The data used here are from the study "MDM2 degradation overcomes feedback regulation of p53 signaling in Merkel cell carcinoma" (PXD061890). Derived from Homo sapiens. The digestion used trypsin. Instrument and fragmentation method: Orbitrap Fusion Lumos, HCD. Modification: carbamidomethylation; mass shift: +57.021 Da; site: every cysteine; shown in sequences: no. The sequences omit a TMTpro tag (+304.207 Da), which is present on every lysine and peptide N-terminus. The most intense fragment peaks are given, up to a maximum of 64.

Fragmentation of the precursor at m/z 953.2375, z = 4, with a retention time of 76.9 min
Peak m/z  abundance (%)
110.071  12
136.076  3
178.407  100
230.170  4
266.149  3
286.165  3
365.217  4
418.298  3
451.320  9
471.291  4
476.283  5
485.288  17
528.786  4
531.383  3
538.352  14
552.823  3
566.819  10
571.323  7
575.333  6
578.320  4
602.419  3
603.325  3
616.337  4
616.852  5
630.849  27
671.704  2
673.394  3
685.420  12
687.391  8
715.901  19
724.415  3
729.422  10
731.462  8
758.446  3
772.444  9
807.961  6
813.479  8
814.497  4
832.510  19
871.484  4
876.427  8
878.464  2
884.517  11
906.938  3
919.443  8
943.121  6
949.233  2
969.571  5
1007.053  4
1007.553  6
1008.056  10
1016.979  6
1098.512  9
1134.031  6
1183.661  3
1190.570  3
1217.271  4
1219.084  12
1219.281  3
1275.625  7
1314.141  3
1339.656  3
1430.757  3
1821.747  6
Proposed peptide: LLAETHYQLGLAYGYNSQYDEAVAQFSK and a sodium ion in place of a proton (+21.982 Da), position not fixed by the fragments - probable, 90%
Protein match: Nuclear autoantigenic sperm protein (NASP, P49321)
Ion assignments: b8 2+ (630.849) | b10 2+ (715.901) | b5 (832.510) | b6 2+ (485.288) | y2 (538.352) | imm. H (110.071) | y3 (685.420) | y19 2+ (1219.084) | y5 (884.517) | b7 2+ (566.819) | y1 (451.320) | b11 2+ (772.444) | y16 2+ (1098.512) | b4 (731.462) | b9 2+ (687.391) | y4 (813.479) | y20 2+ (1275.625) | y17 2+ (1134.031) | b12 2+ (807.961) | y15 2+ (1016.979) | b6 (969.571) | b6-H2O 2+ (476.283) | b5-H2O (814.497) | y21 2+ (1339.656) | b20 2+ (1314.141) | y8 (1183.661) | y18 2+ (1190.570) | b3 (602.419) | b1 (418.298) | imm. Y (136.076) | y13 2+ (906.938) | b2 (531.383)